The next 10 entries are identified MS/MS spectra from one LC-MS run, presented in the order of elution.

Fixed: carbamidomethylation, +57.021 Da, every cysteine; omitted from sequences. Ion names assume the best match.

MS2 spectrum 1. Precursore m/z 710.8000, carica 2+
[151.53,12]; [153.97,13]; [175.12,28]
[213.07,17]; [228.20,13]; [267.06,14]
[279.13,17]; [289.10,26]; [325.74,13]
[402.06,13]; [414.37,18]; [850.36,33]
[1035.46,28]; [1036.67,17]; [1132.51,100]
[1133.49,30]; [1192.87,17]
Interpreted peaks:
- 175.12: y(1)
- 850.36: y(7)
- 1035.46: y(9)
- 1132.51: y(10)
- 289.10: b(3)
Interpretation: GACPGQGCCQGLR [0.90]
Explained intensity: 52% | Organism: Mus musculus | Precursor neutral mass: 1419.585 Da

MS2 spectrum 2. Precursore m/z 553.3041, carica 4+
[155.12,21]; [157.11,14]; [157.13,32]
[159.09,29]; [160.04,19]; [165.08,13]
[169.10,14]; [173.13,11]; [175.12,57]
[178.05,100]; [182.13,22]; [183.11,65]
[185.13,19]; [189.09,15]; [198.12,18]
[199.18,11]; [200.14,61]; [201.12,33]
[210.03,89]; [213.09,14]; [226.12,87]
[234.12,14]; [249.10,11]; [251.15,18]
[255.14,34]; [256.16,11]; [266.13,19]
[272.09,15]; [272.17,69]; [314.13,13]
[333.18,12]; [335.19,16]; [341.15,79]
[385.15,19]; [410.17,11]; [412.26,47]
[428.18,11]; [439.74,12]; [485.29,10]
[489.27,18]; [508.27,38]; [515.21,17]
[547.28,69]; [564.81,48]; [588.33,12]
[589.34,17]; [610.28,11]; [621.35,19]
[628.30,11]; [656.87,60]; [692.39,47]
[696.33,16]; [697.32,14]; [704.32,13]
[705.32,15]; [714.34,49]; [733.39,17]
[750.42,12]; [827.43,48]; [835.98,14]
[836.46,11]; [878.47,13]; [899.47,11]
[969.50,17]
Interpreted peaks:
- 175.12: y(1)
- 272.17: y(2)
- 485.29: y(4)
- 750.42: y(6)
- 878.47: y(7)
- 439.74: y(7)²⁺
- 508.27: y(8)²⁺
- 564.81: y(9)²⁺
- 621.35: y(10)²⁺
- 656.87: y(11)²⁺
- 692.39: y(12)²⁺
- 835.98: y(15)²⁺
- 200.14: b(2)
- 714.34: b(7)
- 827.43: b(8)
- 969.50: b(10)
- 157.11: y(1)-H2O
- 255.14: y(2)-NH3
- 733.39: y(6)-NH3
- 182.13: b(2)-H2O
- 183.11: b(2)-NH3
- 610.28: b(6)-NH3
- 696.33: b(7)-H2O
- 697.32: b(7)-NH3
- 589.34: b(12)-H2O²⁺
- 157.13: internal LA-CO
- 169.10: internal AP
- 173.13: internal SL-CO
- 185.13: internal LA
- 198.12: internal PQ-CO
- 201.12: internal SL
- 226.12: internal PQ
- 251.15: internal LH
- 256.16: internal LAA
- 266.13: internal HQ
- 341.15: internal PQD
- 428.18: internal PQDS
- 515.21: internal PQDSS
- 628.30: internal PQDSSL
Interpretation: KAPQDSSLAAILHQHQGRPR [0.99]
Explained intensity: 65% | Organism: Mus musculus | Precursor neutral mass: 2209.187 Da

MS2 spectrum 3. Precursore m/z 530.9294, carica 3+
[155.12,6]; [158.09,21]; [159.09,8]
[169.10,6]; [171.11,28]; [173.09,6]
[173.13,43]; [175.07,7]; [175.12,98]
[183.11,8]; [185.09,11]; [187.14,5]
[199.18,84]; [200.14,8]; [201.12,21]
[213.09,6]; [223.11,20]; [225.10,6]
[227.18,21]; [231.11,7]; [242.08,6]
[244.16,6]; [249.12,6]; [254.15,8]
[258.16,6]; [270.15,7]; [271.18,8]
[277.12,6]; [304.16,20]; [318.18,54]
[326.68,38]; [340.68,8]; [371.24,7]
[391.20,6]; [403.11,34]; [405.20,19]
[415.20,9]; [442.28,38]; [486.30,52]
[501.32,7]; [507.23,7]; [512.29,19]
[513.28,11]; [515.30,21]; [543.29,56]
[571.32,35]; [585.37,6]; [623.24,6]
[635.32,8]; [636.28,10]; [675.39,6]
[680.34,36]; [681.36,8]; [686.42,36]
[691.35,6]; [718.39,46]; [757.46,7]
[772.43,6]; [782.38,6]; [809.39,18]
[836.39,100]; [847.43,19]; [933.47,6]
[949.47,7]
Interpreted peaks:
- 175.12: y(1)
- 635.32: y(5)
- 782.38: y(6)
- 543.29: b(5)
- 680.34: b(6)
- 340.68: b(6)²⁺
- 809.39: b(7)
- 405.20: b(7)²⁺
- 158.09: y(1)-NH3
- 258.16: y(2)-CH4SO
- 371.24: y(3)-CH4SO
- 442.28: y(4)-CH4SO
- 571.32: y(5)-CH4SO
- 718.39: y(6)-CH4SO
- 847.43: y(7)-CH4SO
- 515.30: a(5)
Interpretation: SRLGEHEFEALM[Oxidation]R [0.90]
Explained intensity: 35% | Organism: Mus musculus | Precursor neutral mass: 1589.766 Da

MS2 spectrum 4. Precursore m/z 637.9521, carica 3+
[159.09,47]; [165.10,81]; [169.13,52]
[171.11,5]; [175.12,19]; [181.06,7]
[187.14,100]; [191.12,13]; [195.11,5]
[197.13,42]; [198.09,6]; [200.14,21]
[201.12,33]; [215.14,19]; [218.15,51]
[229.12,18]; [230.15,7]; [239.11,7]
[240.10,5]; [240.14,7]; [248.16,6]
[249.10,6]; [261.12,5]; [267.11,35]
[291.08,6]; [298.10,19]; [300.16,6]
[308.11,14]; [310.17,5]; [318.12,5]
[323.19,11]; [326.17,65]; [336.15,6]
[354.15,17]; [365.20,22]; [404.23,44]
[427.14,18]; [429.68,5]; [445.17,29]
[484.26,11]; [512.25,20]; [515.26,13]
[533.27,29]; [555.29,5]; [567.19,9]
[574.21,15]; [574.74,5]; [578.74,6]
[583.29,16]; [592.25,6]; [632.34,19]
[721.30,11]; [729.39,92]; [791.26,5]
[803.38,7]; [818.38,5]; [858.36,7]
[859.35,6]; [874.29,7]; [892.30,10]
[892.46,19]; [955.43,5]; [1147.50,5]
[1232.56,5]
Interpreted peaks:
- 218.15: y(2)
- 404.23: y(3)
- 533.27: y(4)
- 632.34: y(5)
- 729.39: y(6)
- 365.20: y(6)²⁺
- 892.46: y(7)
- 308.11: b(2)
- 445.17: b(3)
- 791.26: b(6)
- 892.30: b(7)
- 200.14: y(2)-H2O
- 201.12: y(2)-NH3
- 515.26: y(4)-H2O
- 874.29: b(7)-H2O
- 326.17: internal PVE
- 427.14: internal CHE
- 512.25: internal PVEW
- 583.29: internal PVEWA
- 159.09: imm W
Interpretation: FCHECGTKYPVEWAK [0.90]
Explained intensity: 48% | Organism: Mus musculus | Precursor neutral mass: 1910.834 Da

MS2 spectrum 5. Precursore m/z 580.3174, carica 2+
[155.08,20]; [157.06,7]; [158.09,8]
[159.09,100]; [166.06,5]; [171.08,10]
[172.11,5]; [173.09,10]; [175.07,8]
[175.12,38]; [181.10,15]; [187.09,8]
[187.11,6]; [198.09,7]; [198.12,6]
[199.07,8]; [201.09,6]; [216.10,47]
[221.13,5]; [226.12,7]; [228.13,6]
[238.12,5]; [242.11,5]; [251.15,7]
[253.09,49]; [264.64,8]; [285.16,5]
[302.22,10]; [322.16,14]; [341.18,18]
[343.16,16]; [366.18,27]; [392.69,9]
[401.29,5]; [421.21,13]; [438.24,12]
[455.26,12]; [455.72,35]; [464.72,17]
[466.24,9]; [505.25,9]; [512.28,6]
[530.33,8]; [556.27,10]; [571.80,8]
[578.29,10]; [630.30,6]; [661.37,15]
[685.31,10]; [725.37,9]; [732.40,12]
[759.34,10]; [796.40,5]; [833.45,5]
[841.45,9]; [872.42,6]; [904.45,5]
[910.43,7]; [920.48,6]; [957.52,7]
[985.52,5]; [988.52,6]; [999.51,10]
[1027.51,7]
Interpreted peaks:
- 175.12: y(1)
- 401.29: y(3)
- 530.33: y(4)
- 155.08: b(2)
- 630.30: b(6)
- 759.34: b(7)
- 872.42: b(8)
- 985.52: b(9)
- 158.09: y(1)-NH3
- 841.45: y(7)-NH3
- 988.52: y(8)-NH3
- 957.52: a(9)
- 571.80: p-NH3²⁺
Interpretation: GPFGRDELLR [0.98]
Explained intensity: 17% | Organism: Mus musculus | Precursor neutral mass: 1158.620 Da

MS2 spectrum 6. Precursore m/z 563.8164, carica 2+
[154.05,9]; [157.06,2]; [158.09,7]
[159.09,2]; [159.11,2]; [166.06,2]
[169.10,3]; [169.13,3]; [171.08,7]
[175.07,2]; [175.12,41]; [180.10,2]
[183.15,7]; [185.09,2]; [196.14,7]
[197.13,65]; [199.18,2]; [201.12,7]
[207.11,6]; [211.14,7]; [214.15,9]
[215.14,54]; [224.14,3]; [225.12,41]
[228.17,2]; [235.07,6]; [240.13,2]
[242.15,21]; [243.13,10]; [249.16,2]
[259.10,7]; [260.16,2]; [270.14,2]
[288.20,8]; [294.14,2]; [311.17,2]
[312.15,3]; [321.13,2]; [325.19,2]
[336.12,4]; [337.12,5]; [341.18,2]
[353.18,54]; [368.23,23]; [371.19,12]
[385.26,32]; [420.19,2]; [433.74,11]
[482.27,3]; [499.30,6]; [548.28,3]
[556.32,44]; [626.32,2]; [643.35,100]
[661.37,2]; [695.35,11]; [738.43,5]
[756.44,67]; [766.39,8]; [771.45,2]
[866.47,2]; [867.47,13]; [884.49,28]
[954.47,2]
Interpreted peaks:
- 175.12: y(1)
- 288.20: y(2)
- 385.26: y(3)
- 499.30: y(4)
- 556.32: y(5)
- 643.35: y(6)
- 756.44: y(7)
- 884.49: y(8)
- 243.13: b(2)
- 371.19: b(3)
- 158.09: y(1)-NH3
- 368.23: y(3)-NH3
- 482.27: y(4)-NH3
- 626.32: y(6)-NH3
- 866.47: y(8)-H2O
- 867.47: y(8)-NH3
- 433.74: y(8)-H2O²⁺
- 225.12: b(2)-H2O
- 353.18: b(3)-H2O
- 215.14: a(2)
- 183.15: internal PL-CO
- 201.12: internal LS
- 211.14: internal PL
- 214.15: internal LQ-CO
- 242.15: internal LQ
- 259.10: internal SGN
- 325.19: internal NPL
Interpretation: ELQLSGNPLR [0.99]
Explained intensity: 77% | Organism: Mus musculus | Precursor neutral mass: 1125.618 Da

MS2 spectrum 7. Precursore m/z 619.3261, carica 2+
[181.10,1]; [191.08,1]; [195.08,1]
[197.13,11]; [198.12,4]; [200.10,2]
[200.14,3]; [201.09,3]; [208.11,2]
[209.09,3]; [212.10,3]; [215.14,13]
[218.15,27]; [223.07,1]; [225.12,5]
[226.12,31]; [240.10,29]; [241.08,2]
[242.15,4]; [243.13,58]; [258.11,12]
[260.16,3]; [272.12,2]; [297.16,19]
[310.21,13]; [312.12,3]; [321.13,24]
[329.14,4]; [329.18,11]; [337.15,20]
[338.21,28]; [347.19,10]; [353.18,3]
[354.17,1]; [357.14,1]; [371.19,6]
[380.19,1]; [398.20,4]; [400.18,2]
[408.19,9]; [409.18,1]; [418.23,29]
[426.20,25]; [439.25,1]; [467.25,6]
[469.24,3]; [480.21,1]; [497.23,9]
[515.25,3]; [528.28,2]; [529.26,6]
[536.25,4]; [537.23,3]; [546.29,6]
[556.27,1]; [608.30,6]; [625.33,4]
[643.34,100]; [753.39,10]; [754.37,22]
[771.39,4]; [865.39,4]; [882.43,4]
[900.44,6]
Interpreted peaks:
- 218.15: y(2)
- 347.19: y(3)
- 418.23: y(4)
- 546.29: y(5)
- 643.34: y(6)
- 771.39: y(7)
- 900.44: y(8)
- 225.12: b(2)
- 338.21: b(3)
- 467.25: b(4)
- 200.14: y(2)-H2O
- 329.18: y(3)-H2O
- 528.28: y(5)-H2O
- 529.26: y(5)-NH3
- 625.33: y(6)-H2O
- 753.39: y(7)-H2O
- 754.37: y(7)-NH3
- 882.43: y(8)-H2O
- 197.13: a(2)
- 310.21: a(3)
- 439.25: a(4)
- 198.12: internal QP-CO
- 200.10: internal QA
- 201.09: internal AE
- 215.14: internal LE-CO
- 226.12: internal QP
- 240.10: internal EQ-H2O
- 243.13: internal LE
- 258.11: internal EQ
- 272.12: internal AEA
- 297.16: internal PQA
- 329.14: internal QAE
- 353.18: internal LEQ-H2O
- 371.19: internal LEQ
- 400.18: internal QAEA
- 426.20: internal PQAE
- 497.23: internal PQAEA
Interpretation: [Gln->pyro-Glu]-QLLEQPQAEAK [0.99]
Explained intensity: 83% | Organism: Mus musculus | Precursor neutral mass: 1236.638 Da

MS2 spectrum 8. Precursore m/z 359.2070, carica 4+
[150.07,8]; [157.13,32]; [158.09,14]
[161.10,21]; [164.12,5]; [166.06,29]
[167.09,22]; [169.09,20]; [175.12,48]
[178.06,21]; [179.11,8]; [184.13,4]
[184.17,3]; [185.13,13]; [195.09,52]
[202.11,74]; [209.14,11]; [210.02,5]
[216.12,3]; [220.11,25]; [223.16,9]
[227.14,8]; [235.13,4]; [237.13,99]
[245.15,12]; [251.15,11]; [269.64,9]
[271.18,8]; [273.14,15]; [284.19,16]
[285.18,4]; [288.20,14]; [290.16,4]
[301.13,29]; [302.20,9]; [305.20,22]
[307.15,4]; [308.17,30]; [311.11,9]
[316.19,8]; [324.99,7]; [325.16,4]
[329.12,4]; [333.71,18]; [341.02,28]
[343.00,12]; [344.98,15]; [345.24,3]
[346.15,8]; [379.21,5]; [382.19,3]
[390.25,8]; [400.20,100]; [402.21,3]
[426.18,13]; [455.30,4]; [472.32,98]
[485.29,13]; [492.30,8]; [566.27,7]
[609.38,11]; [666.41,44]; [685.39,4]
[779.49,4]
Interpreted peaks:
- 175.12: y(1)
- 288.20: y(2)
- 472.32: y(4)
- 609.38: y(5)
- 305.20: y(5)²⁺
- 666.41: y(6)
- 333.71: y(6)²⁺
- 779.49: y(7)
- 390.25: y(7)²⁺
- 237.13: b(2)
- 400.20: b(3)
- 158.09: y(1)-NH3
- 271.18: y(2)-NH3
- 455.30: y(4)-NH3
- 382.19: b(3)-H2O
- 566.27: b(5)-H2O
- 209.14: a(2)
- 157.13: internal AL-CO
- 167.09: internal GH-CO
- 185.13: internal AL
- 195.09: internal GH
- 223.16: internal HL-CO
- 251.15: internal HL
- 273.14: internal HY-CO
- 301.13: internal HY
- 308.17: internal LGH
- 379.21: internal ALGH
Interpretation: VHYPSALGHLAIR [0.99]
Explained intensity: 63% | Organism: Mus musculus | Precursor neutral mass: 1432.799 Da

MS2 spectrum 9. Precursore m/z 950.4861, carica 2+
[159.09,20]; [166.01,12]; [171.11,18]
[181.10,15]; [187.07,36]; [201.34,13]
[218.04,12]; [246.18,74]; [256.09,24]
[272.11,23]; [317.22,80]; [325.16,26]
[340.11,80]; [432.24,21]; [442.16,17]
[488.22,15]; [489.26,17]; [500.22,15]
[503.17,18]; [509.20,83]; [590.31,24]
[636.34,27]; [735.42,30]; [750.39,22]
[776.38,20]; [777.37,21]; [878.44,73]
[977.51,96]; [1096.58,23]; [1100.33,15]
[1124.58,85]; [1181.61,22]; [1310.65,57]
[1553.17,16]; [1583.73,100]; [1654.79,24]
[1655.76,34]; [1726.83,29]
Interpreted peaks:
- 246.18: y(2)
- 317.22: y(3)
- 432.24: y(4)
- 590.31: y(6)
- 776.38: y(8)
- 325.16: b(3)
- 636.34: b(6)
- 750.39: b(7)
- 878.44: b(8)
- 977.51: b(9)
- 489.26: b(9)²⁺
- 1124.58: b(10)
- 1181.61: b(11)
- 1310.65: b(12)
- 1583.73: b(15)
- 1654.79: b(16)
- 171.11: internal AV
- 187.07: internal GE
Interpretation: [Gln->pyro-Glu]-QGRPTINQVFGEGTDAVK [0.99]
Explained intensity: 62% | Organism: Mus musculus | Precursor neutral mass: 1898.958 Da

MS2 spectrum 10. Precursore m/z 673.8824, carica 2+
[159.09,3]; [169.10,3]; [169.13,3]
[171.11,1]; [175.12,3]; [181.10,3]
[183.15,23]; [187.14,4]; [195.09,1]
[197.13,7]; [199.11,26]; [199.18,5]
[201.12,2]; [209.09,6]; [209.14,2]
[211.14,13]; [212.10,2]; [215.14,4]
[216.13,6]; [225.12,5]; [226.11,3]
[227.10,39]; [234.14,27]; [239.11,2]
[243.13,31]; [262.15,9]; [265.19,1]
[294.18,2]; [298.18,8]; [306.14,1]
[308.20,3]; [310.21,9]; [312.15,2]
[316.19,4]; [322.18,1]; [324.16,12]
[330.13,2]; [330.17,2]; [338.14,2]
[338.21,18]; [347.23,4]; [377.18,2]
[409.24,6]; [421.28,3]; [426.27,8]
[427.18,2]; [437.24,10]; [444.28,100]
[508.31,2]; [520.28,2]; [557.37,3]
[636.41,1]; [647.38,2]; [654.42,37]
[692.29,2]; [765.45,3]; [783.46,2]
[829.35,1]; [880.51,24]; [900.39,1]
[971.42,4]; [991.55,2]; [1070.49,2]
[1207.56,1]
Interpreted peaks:
- 234.14: y(2)
- 347.23: y(3)
- 444.28: y(4)
- 557.37: y(5)
- 654.42: y(6)
- 783.46: y(7)
- 880.51: y(8)
- 225.12: b(2)
- 338.21: b(3)
- 216.13: y(2)-H2O
- 426.27: y(4)-H2O
- 636.41: y(6)-H2O
- 765.45: y(7)-H2O
- 991.55: y(9)-H2O
- 197.13: a(2)
- 310.21: a(3)
- 183.15: internal PI-CO
- 199.11: internal EP-CO
- 201.12: internal LS
- 209.09: internal EP-H2O
- 211.14: internal PI
- 215.14: internal LE-CO
- 227.10: internal EP
- 243.13: internal LE
- 298.18: internal PLS
- 306.14: internal PEP-H2O
- 308.20: internal PIP
- 324.16: internal PEP
- 421.28: internal PIPL
- 437.24: internal PEPI
- 508.31: internal PIPLS
- 647.38: internal PEPIPL
Interpretation: [Gln->pyro-Glu]-QLLEPEPIPLSK [0.99]
Explained intensity: 84% | Organism: Mus musculus | Precursor neutral mass: 1345.750 Da

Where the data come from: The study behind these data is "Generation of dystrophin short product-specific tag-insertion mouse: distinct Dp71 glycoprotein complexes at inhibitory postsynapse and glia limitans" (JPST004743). Organism(s): Mus musculus. Digestion was done with trypsin. Recorded with HCD fragmentation (instrument: Q Exactive).